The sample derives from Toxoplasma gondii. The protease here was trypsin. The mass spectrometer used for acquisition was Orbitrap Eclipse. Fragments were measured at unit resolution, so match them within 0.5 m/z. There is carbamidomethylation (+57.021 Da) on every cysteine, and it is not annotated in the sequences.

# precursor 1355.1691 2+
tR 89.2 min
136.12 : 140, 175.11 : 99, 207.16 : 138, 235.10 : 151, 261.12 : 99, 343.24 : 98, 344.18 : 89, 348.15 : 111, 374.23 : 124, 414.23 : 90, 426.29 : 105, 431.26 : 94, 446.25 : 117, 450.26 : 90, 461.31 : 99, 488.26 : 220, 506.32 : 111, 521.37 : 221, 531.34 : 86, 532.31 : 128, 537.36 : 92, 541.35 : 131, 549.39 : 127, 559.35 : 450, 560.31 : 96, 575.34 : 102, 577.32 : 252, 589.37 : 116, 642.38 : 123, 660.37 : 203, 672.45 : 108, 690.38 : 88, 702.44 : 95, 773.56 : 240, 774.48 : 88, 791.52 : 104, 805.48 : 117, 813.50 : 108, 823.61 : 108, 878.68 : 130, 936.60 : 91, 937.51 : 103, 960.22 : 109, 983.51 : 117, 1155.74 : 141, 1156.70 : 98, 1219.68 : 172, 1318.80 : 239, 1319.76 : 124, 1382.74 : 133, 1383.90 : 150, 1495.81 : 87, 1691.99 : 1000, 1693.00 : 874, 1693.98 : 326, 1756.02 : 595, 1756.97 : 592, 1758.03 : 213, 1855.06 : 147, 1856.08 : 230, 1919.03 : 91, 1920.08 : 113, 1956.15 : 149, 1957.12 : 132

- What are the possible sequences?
  - AYIGTALTYPYLYTASM(+15.99)YEAFKR, 99%

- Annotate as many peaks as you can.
  136.12 -> immonium Y | 175.11 -> y_1 | 207.16 -> a_2 | 235.10 -> b_2 | 348.15 -> b_3 | 450.26 -> y_3 | 488.26 -> b_5-H2O | 506.32 -> b_5 | 521.37 -> y_4 | 549.39 -> a_6 | 559.35 -> b_6-H2O | 560.31 -> b_6-H2O 13C | 577.32 -> b_6 | 672.45 -> b_7-H2O | 690.38 -> b_7 | 773.56 -> b_8-H2O | 774.48 -> b_8-H2O 13C | 791.52 -> b_8 | 813.50 -> y_6 | 878.68 -> y_14^2+ | 936.60 -> b_9-H2O | 937.51 -> b_9-NH3 | 960.22 -> y_15^2+ | 1219.68 -> y_10 | 1382.74 -> y_11 | 1495.81 -> y_12 | 1756.02 -> y_14 | 1756.97 -> y_14 13C | 1919.03 -> y_15 | 1920.08 -> y_15 13C

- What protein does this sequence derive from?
  Uncharacterized protein (TGME49_266630, A0A125YLZ6), residues 329 to 351.

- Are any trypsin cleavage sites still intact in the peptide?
  Yes: after K22 (1 in all).